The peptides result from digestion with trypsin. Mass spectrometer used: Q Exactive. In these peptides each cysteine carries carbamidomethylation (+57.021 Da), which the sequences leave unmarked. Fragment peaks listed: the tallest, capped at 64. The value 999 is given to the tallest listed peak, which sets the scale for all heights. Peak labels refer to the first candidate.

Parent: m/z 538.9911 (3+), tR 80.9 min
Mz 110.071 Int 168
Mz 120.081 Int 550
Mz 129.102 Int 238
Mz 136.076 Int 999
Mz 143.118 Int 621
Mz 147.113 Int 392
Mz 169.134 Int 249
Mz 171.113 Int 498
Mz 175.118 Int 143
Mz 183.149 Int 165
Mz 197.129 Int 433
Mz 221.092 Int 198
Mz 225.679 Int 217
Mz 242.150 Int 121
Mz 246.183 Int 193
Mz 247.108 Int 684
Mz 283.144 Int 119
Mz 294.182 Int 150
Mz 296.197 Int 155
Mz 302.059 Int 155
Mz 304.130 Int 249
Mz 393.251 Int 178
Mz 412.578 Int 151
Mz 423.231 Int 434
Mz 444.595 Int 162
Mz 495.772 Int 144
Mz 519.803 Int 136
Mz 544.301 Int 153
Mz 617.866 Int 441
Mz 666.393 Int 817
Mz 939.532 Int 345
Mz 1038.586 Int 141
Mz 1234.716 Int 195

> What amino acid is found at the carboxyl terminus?
Lysine (K).

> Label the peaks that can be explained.
y1+ +K (147.113), y2+ +V (246.183), y8+ (939.532), y9+ +V (1038.586), y9++ (519.803), y11+ +PV (1234.716), y11++ (617.866), y12++ +P (666.393), y12+++ (444.595), b2+ +GL (171.113), y1-H2O+ (129.102), a2+ (143.118), internal-PPV (294.182), internal-PVV (296.197), internal-PPVV (393.251), H immonium (110.071)

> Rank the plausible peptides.
GLLPPVVISHDLQVK
How sure: secure